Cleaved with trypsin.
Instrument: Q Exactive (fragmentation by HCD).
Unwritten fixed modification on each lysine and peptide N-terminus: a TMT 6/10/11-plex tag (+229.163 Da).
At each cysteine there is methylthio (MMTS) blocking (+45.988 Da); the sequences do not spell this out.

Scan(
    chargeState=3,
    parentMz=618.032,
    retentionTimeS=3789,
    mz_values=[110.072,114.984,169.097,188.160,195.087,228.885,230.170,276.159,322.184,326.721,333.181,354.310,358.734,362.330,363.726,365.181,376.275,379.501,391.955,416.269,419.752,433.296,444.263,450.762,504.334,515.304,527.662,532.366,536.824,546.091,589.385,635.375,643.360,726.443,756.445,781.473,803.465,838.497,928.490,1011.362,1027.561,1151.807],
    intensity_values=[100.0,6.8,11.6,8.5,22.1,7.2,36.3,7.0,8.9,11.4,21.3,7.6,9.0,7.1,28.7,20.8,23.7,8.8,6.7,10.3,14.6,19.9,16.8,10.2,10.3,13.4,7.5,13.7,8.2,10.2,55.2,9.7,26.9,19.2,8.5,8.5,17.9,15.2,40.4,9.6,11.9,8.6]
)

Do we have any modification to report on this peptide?
None to report.

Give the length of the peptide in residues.
14 residues.

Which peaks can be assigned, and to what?
- y1 +K, 376.275
- y2 +G, 433.296
- y3 +V, 532.366
- y4 +G, 589.385
- y5 +H, 726.443
- y5^2, 363.726
- b2 +DV, 444.263
- b3 +A, 515.304
- b4 +Q, 643.360
- b5 +L, 756.445
- b7 +GD, 928.490
- b8 +V, 1027.561
- a2, 416.269
- internal HG, 195.087
- immonium H, 110.072
- tag ion, 230.170

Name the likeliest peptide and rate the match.
DVAQLGDVVHGVGK [90%]